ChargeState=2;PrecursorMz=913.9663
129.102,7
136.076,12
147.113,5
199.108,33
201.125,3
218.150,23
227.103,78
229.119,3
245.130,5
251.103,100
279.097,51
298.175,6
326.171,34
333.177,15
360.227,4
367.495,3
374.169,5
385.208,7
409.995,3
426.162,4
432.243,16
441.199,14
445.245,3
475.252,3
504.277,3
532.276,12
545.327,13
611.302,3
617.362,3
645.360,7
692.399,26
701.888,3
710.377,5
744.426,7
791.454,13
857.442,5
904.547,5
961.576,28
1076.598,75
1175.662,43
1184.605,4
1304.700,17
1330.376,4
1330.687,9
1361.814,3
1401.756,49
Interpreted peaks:
129.102	y1-H2O
136.076	imm. Y
147.113	y1
199.108	int(PE-CO)
201.125	y2-NH3
218.150	y2
227.103	int(PE)
229.119	int(EV)
245.130	int(FP)
251.103	a2
279.097	b2
326.171	int(PEV)
333.177	y3
360.227	int(IVF)
374.169	int(FPE)
385.208	int(VN(+0.98)GI)
426.162	b3
432.243	y4
441.199	int(PEVN(+0.98))
475.252	int(FLVD)
545.327	y5
611.302	int(PEVN(+0.98)GI)
692.399	y6
791.454	y7
904.547	y8
961.576	y9
1076.598	y10
1175.662	y11
1304.700	y12
1401.756	y13
Candidate: DYFPEVN(+0.98)GIVFLVDAK [0.99]
Mods: deamidation on N7
Molecular formula: C87H127N17O26
Precursor error: +2.3 ppm
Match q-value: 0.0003
From protein: Small COPII coat GTPase SAR1 (BJF96_g3342, A0A2J8C9B0)
Precursor neutral mass: 1825.918 Da

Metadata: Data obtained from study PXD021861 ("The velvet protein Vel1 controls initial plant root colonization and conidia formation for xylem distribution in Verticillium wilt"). Source species: Verticillium dahliae JR2. Sample conditions: strain: JR2; material: mycelium; medium: potato dextrose medium; time: 72 h growth; extract: GFP-Trap affinity pull-down. Proteins were subjected to digestion with trypsin. Instrument used: Q Exactive HF. Fragment peaks have been charge-reduced to 1+ wherever their charge could be determined.